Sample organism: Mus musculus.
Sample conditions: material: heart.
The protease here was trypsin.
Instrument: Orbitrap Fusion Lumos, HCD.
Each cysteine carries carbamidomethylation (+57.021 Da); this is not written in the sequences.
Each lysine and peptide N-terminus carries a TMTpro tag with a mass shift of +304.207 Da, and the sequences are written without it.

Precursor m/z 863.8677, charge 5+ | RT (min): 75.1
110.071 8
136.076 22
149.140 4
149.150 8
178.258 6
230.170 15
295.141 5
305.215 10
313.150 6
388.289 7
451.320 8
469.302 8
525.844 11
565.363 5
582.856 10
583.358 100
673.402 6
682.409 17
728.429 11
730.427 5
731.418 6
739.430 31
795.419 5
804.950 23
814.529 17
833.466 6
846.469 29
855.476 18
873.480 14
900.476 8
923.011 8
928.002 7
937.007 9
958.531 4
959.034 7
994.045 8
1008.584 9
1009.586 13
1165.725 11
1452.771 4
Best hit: AKELDPTNMTYITNQAAVHFEKGDYNK (confidence 99%)
Molecular formula: C168[13C]28H308N40[15N]8O57S
Calculated monoisotopic mass: 4314.3101 Da
Precursor mass error: -1.8 ppm
Intensity explained: 77%
Cleavages seen: 17 of 26
Neutral mass: 4314.302 Da
Stretches of unproven order: A1-E3, P6-T7, I12-Q15, H19-F20, E21-K22, G23-D24
Matched peaks: 110.071 (imm H); 136.076 (imm Y); 295.141 (int. PTN-H2O); 305.215 (intact tag); 313.150 (int. PTN); 451.320 (y1); 469.302 (b3 2+); 525.844 (b4 2+); 565.363 (y2); 583.358 (b5 2+); 673.402 (b7-H2O 2+); 682.409 (b7 2+); 728.429 (y3); 730.427 (b8-H2O 2+); 731.418 (y7 2+); 739.430 (b8 2+); 804.950 (b9 2+); 846.469 (b10-H2O 2+); 855.476 (b10 2+); 873.480 (y9 2+); 900.476 (y5); 923.011 (y10 2+); 928.002 (b11-H2O 2+); 937.007 (b11 2+); 958.531 (y11 2+); 959.034 (y11 2+ M+1); 994.045 (y12 2+)